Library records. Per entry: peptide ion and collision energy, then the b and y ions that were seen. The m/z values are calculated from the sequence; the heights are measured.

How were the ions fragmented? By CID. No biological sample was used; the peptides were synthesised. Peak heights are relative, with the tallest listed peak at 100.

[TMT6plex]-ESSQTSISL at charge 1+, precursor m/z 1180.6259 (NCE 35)
359.213;11 "b1"
446.245;14 "b2"
533.277;20 "b3"
661.335;48 "b4"
735.388;16 "y7"
762.383;45 "b5"
822.420;25 "y8"
849.415;100 "b6"
962.499;68 "b7"
1049.531;27 "b8"

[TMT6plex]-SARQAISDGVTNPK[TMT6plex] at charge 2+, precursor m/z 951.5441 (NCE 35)
376.276;6 "y1"
472.280;2 "b7(2+)"
473.328;26 "y2"
529.793;2 "b8(2+)"
544.340;2 "b3"
587.371;7 "y3"
679.878;2 "y11(2+)"
688.419;6 "y4"
715.383;4 "b12(2+)"
743.436;2 "b5"
763.910;2 "b13(2+)"
793.447;4 "y13(2+)"
844.509;100 "y6"
856.520;6 "b6"
1046.568;6 "y8"
1058.579;76 "b8"
1159.652;2 "y9"
1214.669;4 "b10"
1230.689;2 "y10"
1315.717;4 "b11"
1429.760;24 "b12"

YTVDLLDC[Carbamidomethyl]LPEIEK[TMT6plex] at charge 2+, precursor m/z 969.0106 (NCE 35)
376.276;10 "y1"
479.214;2 "b4"
505.318;9 "y2"
559.310;1 "y7(2+)"
592.298;2 "b5"
618.402;4 "y3"
673.365;1 "y9(2+)"
705.382;3 "b6"
729.907;1 "y10(2+)"
747.445;4 "y4"
787.421;2 "y11(2+)"
820.409;6 "b7"
836.955;4 "y12(2+)"
844.498;100 "y5"
887.479;3 "y13(2+)"
957.582;9 "y6"
980.439;3 "b8"
1093.523;11 "b9"
1117.612;16 "y7"
1232.639;25 "y8"
1319.619;1 "b11"
1345.724;11 "y9"
1432.703;2 "b12"
1458.807;2 "y10"
1561.745;3 "b13"
1573.834;1 "y11"

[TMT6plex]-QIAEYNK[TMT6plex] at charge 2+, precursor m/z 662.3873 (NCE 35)
358.229;48 "b1"
376.276;18 "y1"
427.234;1 "y5(2+)"
471.313;34 "b2"
490.319;16 "y2"
542.350;28 "b3"
653.382;100 "y3"
671.393;26 "b4"
782.425;27 "y4"
834.456;13 "b5"
853.462;61 "y5"
948.499;15 "b6"
966.546;51 "y6"

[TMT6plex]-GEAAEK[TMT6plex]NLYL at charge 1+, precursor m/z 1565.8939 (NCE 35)
487.271;3 "b3"
558.308;5 "b4"
687.351;11 "b5"
879.550;19 "y5"
1008.593;8 "y6"
1044.609;34 "b6"
1079.630;8 "y7"
1150.667;18 "y8"
1158.652;80 "b7"
1271.736;92 "b8"
1279.710;5 "y9"
1434.799;100 "b9"

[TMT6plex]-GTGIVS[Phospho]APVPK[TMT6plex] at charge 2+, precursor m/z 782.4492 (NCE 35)
287.192;2 "b1"
376.276;27 "y1"
388.239;5 "b2"
445.261;7 "b3"
454.246;1 "y6(2+)"
473.328;100 "y2"
503.780;3 "y7(2+)"
558.345;21 "b4"
560.322;3 "y8(2+)"
572.397;5 "y3"
639.357;3 "y10(2+)"
657.413;30 "b5"
669.450;46 "y4"
740.487;50 "y5"
895.449;6 "b7"
907.485;9 "y6"
992.502;4 "b8"
1006.554;5 "y7"
1091.570;34 "b9"
1119.638;1 "y8"
1188.623;9 "b10"
1277.707;1 "y10"

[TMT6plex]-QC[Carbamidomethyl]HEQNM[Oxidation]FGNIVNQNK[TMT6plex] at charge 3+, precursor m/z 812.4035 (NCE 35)
358.229;2 "b1"
376.276;10 "y1"
392.684;1 "b4(2+)"
456.713;2 "b5(2+)"
472.790;4 "y6(2+)"
490.319;26 "y2"
513.735;9 "b6(2+)"
518.259;2 "b2"
587.253;25 "b7(2+)"
618.377;23 "y3"
631.856;3 "y9(2+)"
655.318;11 "b3"
660.787;30 "b8(2+)"
689.297;23 "b9(2+)"
705.374;4 "y10(2+)"
732.420;100 "y4"
746.319;98 "b10(2+)"
762.396;11 "y11(2+)"
784.361;11 "b4"
802.861;58 "b11(2+)"
831.489;81 "y5"
852.395;77 "b12(2+)"
890.946;2 "y13(2+)"
909.417;30 "b13(2+)"
912.419;11 "b5"
944.573;14 "y6"
959.476;3 "y14(2+)"
973.446;29 "b14(2+)"
1026.462;6 "b6"
1030.467;17 "b15(2+)"
1039.491;2 "y15(2+)"
1058.616;8 "y7"
1115.637;16 "y8"
1173.498;4 "b7"
1262.705;7 "y9"
1320.566;2 "b8"
1377.588;2 "b9"

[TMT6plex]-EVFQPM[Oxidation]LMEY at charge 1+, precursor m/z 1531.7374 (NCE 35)
458.281;7 "b2"
605.350;19 "b3"
733.408;100 "b4"
799.336;25 "y6"
830.461;5 "b5"
927.395;4 "y7"
977.496;4 "b6"
1074.464;58 "y8"
1090.580;3 "b7"
1173.532;2 "y9"
1221.621;33 "b8"
1350.663;65 "b9"

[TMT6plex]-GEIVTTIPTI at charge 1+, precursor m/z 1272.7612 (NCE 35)
416.234;4 "b2"
529.318;5 "b3"
628.387;13 "b4"
729.434;12 "b5"
830.482;38 "b6"
943.566;100 "b7"
1040.619;1 "b8"
1141.667;4 "b9"